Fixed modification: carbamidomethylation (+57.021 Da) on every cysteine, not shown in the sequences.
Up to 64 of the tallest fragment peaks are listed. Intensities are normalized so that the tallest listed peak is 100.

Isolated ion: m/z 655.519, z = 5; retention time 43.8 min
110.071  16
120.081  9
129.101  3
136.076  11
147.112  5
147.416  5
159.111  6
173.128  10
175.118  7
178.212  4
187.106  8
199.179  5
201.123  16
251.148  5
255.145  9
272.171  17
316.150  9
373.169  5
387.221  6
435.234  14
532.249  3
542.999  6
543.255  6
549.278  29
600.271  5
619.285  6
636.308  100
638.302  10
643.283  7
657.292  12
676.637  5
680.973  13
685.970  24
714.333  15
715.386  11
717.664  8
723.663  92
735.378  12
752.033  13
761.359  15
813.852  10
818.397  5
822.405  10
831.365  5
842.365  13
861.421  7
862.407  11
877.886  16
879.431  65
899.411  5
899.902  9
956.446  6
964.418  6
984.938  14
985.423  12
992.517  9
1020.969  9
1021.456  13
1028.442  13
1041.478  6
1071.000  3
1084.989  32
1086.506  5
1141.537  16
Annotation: 175.118 (y1 +R); 272.171 (y2 +P); 435.234 (y3 +Y); 549.278 (y4 +N); 636.308 (y5 +S); 735.378 (y6 +V); 822.405 (y7 +S); 879.431 (y8 +G); 992.517 (y9 +I); 201.123 (b2 +IS); 316.150 (b3 +D); 1086.506 (b11); 831.365 (b16^2); 899.902 (b17^2 +H); 600.271 (b17^3); 956.446 (b18^2 +L); 1020.969 (b19^2 +E); 680.973 (b19^3); 1084.989 (b20^2 +Q); 723.663 (b20^3); 1141.537 (b21^2 +I); 761.359 (b21^3); 255.145 (y2-NH3); 532.249 (y4-NH3); 619.285 (y5-NH3); 861.421 (y8-H2O); 862.407 (y8-NH3); 173.128 (a2); 159.111 (internal-SV-CO); 187.106 (internal-SV); 251.148 (internal-HL); 373.169 (internal-SDVA); 110.071 (immonium H); 136.076 (immonium Y); 1021.456 (b19^2+i)
Plausible peptides:
  ISDVAGPHGDHSCSLQHLEQIIGSVSNYPR, probability 99%
PTMs: only the fixed ones; Chemical formula: C139H217N43O47S; Bonds covered: 17 of 29; Precursor neutral mass: 3272.559 Da; Order not shown by the fragments: I1-S2, V4-H11, S12-Q16

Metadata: Instrument = Orbitrap Fusion ETD; fragmentation = HCD. Origin: chemical peptide synthesis.